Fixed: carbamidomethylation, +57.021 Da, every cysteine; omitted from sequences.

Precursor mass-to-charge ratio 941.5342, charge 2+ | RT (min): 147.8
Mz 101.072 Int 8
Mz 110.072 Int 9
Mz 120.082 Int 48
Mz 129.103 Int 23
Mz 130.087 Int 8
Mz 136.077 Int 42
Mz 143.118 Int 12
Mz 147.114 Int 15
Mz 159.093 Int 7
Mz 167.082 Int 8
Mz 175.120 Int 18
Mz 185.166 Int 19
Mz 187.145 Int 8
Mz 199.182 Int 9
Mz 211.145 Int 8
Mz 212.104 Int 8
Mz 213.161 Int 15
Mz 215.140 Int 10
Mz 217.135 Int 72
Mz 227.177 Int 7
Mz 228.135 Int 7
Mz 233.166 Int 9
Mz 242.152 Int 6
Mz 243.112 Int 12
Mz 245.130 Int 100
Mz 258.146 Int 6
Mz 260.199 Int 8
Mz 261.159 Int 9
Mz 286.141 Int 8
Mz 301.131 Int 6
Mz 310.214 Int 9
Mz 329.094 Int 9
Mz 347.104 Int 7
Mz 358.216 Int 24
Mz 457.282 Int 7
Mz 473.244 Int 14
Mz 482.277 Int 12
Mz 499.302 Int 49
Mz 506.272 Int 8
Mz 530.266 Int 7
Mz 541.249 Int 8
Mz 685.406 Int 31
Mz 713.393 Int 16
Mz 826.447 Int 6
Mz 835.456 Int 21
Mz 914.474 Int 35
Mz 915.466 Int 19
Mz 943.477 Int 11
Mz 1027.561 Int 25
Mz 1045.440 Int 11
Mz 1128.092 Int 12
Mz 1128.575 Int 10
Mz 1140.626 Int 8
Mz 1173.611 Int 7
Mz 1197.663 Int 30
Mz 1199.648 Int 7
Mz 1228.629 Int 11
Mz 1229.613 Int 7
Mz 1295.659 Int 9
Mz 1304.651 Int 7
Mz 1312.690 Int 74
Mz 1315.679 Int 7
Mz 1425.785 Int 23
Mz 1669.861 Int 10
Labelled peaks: y_1 = 175.12; y_4 = 499.30; y_6 = 685.41; y_8 = 914.47; y_9 = 1027.56; y_12 = 1312.69; y_13 = 1425.79; y_13^2 = 713.39; y_15^2 = 835.46; b_2 = 213.16; b_3 = 310.21; b_4 = 457.28; b_11 = 1197.66; y_4-NH3 = 482.28; y_12-NH3 = 1295.66; y_15-H2O^2 = 826.45; a_2 = 185.17; int(LI-CO) = 199.18; int(LP) = 211.15; int(PN) = 212.10; int(PF-CO) = 217.14; int(LI) = 227.18; int(IN) = 228.14; int(FI-CO) = 233.17; int(PF) = 245.13; int(FI) = 261.16; int(IN(deam)G) = 286.14; int(LPF) = 358.22; int(PFIN(deam)) = 473.24; int(PFIN(deam)G) = 530.27; Imm-F = 120.08
Putative peptide: VLPFIN(deam)GLINDSVPNIR (confident, 99%)
Formula: C86H140N22O25; Calculated monoisotopic mass: 1881.0360 Da; Precursor mass error: +9.5 ppm; Intensity explained: 68%; Bond coverage: 9 of 16; Protein: Protein phosphatase 2A structural subunit (TPD3, Q5ADN1); Organism: Candida albicans; Stretches of unproven order: V1-L2, N6-L8, N10-D11, S12-V13, P14-I16

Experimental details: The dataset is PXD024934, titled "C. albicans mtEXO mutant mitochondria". Organism of origin: Candida albicans. Sample conditions: material: isolated mitochondria; extract: FASP trypsin digest. Digestion of the proteins employed trypsin. Precursors were fragmented using HCD; instrument: LTQ Orbitrap Elite.